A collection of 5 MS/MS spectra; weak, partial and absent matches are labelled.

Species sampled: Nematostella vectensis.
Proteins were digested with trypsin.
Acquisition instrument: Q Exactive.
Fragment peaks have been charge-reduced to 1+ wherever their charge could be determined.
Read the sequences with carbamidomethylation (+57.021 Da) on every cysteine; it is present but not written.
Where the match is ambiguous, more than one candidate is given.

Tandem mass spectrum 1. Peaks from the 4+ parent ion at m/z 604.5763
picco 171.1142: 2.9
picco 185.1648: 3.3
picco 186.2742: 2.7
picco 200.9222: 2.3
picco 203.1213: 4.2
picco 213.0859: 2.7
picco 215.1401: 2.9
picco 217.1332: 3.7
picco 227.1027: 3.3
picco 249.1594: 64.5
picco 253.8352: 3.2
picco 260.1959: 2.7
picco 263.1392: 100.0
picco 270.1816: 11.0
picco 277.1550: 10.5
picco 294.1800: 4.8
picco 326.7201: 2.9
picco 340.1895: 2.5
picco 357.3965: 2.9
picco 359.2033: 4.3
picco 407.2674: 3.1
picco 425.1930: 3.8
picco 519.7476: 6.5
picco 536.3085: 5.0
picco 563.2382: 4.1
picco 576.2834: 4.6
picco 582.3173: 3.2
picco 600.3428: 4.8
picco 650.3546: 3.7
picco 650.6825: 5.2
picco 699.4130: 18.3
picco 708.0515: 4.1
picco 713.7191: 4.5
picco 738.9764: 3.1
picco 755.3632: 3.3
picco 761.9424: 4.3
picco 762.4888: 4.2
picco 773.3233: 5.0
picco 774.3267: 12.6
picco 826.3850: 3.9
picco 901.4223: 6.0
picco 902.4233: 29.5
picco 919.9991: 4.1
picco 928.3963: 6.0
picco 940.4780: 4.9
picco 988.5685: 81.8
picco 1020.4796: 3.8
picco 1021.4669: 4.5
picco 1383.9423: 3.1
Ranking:
1. YIATQEEVDKHLPEILELFK, 0.90
Chemical formula: C112H175N25O34
Theoretical neutral mass: 2414.2733 Da
Share of listed intensity explained: 40%
Bond coverage: 7 of 19
Interpreted peaks: {"y8+": 988.5685, "a2+": 249.1594, "b2+": 277.1550, "y4+": 536.3085, "b16++": 940.4780, "y2+": 294.1800, "y18+++": 713.7191, "y6+": 762.4888, "y15++": 919.9991, "b18+++": 708.0515, "int. PEILE": 582.3173, "y3+": 407.2674, "int. LPE": 340.1895}

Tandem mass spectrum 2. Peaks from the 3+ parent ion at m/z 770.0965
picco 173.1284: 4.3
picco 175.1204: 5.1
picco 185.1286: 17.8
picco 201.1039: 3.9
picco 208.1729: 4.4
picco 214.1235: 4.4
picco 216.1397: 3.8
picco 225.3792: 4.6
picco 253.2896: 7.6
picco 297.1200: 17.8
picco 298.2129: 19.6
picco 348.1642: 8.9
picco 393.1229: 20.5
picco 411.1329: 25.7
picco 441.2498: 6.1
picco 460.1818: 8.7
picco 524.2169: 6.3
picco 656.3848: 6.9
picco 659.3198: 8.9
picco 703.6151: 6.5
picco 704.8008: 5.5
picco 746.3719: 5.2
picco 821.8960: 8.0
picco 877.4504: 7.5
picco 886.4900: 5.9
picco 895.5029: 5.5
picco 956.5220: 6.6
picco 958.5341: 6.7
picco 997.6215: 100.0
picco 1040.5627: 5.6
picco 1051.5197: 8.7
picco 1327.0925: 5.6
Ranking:
1. ALLVCVPAAVASSIALLYWYK, 0.90
Chemical formula: C111H174N24O27S
Theoretical neutral mass: 2307.2701 Da
Share of listed intensity explained: 18%
Bond coverage: 6 of 20
Interpreted peaks: {"b3+": 298.2129, "b2+": 185.1286, "y4+": 659.3198, "b6+": 656.3848, "y7+": 956.5220, "b9+": 895.5029}

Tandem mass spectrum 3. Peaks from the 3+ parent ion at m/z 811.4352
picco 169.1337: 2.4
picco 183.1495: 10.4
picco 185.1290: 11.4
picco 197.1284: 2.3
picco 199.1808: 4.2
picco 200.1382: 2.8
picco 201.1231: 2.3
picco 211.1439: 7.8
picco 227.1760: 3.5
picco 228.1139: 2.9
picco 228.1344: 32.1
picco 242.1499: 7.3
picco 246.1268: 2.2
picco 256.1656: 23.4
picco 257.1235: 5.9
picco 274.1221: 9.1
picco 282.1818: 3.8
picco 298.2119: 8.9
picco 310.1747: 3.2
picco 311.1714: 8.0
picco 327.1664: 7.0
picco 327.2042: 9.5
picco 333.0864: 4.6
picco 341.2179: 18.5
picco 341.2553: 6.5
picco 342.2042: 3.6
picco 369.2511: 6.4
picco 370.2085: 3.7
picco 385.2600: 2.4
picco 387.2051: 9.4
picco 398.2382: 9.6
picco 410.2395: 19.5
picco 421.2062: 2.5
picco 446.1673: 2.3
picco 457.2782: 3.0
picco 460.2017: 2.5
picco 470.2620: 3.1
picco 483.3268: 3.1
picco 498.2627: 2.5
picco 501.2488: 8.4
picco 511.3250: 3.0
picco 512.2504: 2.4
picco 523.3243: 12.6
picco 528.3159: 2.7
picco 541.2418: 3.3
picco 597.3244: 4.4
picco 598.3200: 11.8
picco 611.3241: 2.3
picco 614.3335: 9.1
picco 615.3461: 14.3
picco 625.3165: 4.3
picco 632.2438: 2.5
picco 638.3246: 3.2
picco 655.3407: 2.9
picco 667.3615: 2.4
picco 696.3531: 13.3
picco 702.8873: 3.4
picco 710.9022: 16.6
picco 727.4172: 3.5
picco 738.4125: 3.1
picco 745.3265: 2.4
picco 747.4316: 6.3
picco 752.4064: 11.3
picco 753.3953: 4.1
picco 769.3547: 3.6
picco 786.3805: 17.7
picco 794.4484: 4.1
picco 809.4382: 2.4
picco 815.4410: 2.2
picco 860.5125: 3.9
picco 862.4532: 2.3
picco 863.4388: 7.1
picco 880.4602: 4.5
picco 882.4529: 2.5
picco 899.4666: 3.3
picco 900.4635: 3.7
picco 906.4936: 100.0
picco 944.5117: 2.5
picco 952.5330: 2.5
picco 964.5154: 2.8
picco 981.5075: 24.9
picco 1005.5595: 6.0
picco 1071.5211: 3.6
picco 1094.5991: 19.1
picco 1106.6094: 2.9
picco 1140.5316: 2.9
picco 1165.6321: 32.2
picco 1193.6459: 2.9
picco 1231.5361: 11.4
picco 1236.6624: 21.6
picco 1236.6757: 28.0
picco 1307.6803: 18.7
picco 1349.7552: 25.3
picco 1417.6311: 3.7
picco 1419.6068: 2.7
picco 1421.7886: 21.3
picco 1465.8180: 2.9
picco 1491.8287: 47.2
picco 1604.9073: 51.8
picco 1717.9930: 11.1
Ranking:
1. LLAAAALAGYGIKESVYTVDGGHR, 0.60
2. anything else, 0.40
Interpreted peaks: {"b3+": 298.2119, "a4+": 341.2553, "b4+": 369.2511, "a2+": 199.1808, "b2+": 227.1760, "a6+": 483.3268, "b6+": 511.3250}

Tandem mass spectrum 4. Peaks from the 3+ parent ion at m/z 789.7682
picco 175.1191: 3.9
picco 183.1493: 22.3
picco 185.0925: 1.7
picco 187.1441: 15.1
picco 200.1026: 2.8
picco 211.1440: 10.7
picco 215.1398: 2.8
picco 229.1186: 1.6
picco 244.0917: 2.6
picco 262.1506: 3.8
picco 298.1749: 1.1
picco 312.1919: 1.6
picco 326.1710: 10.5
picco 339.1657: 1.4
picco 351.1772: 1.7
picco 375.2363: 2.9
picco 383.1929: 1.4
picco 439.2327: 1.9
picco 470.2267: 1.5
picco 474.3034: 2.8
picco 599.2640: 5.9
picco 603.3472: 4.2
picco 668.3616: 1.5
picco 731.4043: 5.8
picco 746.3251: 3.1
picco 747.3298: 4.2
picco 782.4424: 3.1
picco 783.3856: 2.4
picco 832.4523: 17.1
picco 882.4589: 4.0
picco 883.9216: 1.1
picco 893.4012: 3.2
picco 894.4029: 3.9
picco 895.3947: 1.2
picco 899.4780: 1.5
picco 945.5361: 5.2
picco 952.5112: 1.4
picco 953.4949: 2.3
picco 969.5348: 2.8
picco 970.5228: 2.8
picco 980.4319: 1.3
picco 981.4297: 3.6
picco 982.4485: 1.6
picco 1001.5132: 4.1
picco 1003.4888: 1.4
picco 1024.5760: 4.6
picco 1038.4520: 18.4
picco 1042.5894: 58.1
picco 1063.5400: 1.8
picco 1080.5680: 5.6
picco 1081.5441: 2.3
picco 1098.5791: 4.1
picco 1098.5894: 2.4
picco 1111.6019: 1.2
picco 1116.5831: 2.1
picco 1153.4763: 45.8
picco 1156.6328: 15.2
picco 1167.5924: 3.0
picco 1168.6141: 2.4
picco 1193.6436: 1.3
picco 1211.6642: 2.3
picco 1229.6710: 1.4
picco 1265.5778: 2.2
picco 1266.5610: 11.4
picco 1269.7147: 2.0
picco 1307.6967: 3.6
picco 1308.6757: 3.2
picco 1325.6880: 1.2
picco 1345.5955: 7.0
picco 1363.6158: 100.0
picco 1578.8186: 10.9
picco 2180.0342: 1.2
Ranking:
1. QDLSKLDVAQLNPLTQEVISR, 0.99
Chemical formula: C102H175N29O35
Theoretical neutral mass: 2366.2805 Da
Share of listed intensity explained: 34%
Bond coverage: 14 of 20
Interpreted peaks: {"y9+": 1042.5894, "y7+": 832.4523, "y10+": 1156.6328, "y6+": 731.4043, "b10-H2O+": 1080.5680, "y8+": 945.5361, "y9-H2O+": 1024.5760, "y5+": 603.3472, "b10+": 1098.5791, "b8-NH3+": 882.4589, "y1+": 175.1191, "y2+": 262.1506, "b12-H2O+": 1307.6967, "b12-NH3+": 1308.6757, "y3+": 375.2363, "b9+": 970.5228, "y4+": 474.3034, "b2+": 244.0917, "b7-NH3+": 783.3856, "b10-NH3+": 1081.5441, "b11+": 1211.6642, "b9-NH3+": 953.4949, "y11+": 1269.7147, "int. PLT": 312.1919, "b6-NH3+": 668.3616, "b8+": 899.4780, "b3-H2O+": 339.1657, "b9-H2O+": 952.5112, "b11-H2O+": 1193.6436, "y20-NH3++": 1111.6019}

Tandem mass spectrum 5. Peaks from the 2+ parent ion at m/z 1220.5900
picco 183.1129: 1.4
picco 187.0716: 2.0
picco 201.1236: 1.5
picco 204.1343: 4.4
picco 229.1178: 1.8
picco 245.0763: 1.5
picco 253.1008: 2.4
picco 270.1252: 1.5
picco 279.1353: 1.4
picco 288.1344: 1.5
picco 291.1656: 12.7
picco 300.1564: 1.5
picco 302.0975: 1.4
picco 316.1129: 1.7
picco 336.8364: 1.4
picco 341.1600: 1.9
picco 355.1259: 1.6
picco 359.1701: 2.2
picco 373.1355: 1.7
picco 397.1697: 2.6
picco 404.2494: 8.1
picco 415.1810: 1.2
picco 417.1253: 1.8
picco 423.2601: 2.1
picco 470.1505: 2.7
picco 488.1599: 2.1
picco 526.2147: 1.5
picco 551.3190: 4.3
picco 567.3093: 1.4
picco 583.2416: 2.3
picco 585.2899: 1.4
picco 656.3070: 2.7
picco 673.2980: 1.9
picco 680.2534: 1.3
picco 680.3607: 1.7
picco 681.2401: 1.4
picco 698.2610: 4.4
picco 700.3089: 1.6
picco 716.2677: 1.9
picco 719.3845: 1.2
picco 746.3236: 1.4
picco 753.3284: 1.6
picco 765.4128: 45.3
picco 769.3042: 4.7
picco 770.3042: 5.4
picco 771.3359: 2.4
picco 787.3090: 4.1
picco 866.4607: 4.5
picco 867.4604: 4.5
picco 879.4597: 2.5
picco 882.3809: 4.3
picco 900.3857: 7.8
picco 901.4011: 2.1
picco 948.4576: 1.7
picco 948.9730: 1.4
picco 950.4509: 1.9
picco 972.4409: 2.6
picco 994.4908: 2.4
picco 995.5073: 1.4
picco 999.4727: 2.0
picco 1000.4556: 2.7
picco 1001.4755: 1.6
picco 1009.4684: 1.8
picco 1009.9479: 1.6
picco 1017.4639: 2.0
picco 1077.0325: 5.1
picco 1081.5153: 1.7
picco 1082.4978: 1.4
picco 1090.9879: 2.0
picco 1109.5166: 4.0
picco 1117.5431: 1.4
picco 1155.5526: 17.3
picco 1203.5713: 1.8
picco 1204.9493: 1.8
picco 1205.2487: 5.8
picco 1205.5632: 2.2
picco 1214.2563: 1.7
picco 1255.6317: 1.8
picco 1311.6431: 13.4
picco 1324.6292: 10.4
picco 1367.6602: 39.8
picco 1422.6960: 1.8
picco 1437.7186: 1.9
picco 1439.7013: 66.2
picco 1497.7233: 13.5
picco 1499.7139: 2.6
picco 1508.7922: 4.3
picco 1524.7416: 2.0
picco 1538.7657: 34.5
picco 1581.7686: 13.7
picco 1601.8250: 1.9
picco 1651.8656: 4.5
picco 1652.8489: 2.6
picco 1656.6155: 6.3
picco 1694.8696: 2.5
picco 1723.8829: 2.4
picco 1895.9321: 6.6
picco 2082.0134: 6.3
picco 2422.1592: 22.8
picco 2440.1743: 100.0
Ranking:
1. WTAWSNLGSISKDDAQEQYIK, 0.90
Chemical formula: C109H162N28O36
Theoretical neutral mass: 2439.1707 Da
Share of listed intensity explained: 30%
Bond coverage: 16 of 20
Interpreted peaks: {"precursor+": 2440.1743, "y14+": 1581.7686, "y11+": 1324.6292, "y17+": 1895.9321, "y18+": 2082.0134, "y19++": 1077.0325, "y4+": 551.3190, "y9+": 1109.5166, "b18-H2O++": 1000.4556, "y15+": 1694.8696, "y7+": 879.4597, "y8+": 994.4908, "b3+": 359.1701, "y3+": 423.2601, "b19++": 1090.9879, "y13+": 1524.7416, "y12+": 1437.7186, "b3-H2O+": 341.1600, "b18++": 1009.4684, "b11+": 1203.5713, "y5+": 680.3607, "y17++": 948.4576, "b2+": 288.1344, "b2-H2O+": 270.1252, "b19-NH3++": 1082.4978, "b6+": 746.3236}